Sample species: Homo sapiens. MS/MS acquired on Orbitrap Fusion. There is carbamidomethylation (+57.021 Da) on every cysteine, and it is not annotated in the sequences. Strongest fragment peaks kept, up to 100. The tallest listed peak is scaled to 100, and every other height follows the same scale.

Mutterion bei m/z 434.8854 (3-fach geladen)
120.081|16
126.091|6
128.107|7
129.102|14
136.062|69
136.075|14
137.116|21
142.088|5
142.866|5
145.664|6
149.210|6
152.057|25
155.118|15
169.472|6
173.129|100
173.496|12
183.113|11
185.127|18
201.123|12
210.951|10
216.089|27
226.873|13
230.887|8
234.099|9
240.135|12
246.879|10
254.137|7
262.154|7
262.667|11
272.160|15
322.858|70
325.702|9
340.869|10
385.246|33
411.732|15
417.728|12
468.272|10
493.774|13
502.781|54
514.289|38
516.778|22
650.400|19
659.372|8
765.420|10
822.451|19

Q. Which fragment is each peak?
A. 185.127 (y1), 272.160 (y2), 385.246 (y3), 514.289 (y4), 650.400 (y5), 325.702 (y5^2), 765.420 (y6), 822.451 (y7), 411.732 (y7^2), 468.272 (y8^2), 201.123 (b2), 502.781 (y9-H3PO4^2), 183.113 (b2-H2O), 173.129 (a2)

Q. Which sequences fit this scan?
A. SLS[+79.9663]LGDK[+8.0142]EISR[+10.0083]
Certainty: 95%

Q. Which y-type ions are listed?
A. y1, y2, y3, y4, y5, y6, y7 and y8.

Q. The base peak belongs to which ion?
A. The ion observed at m/z 173.129 is a2. It represents the first 2 residues (SL), charge 1+, minus CO.

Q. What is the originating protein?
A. Synergin gamma (SYNRG, Q9UMZ2), residues 1073 to 1083.

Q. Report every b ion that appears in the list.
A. b2.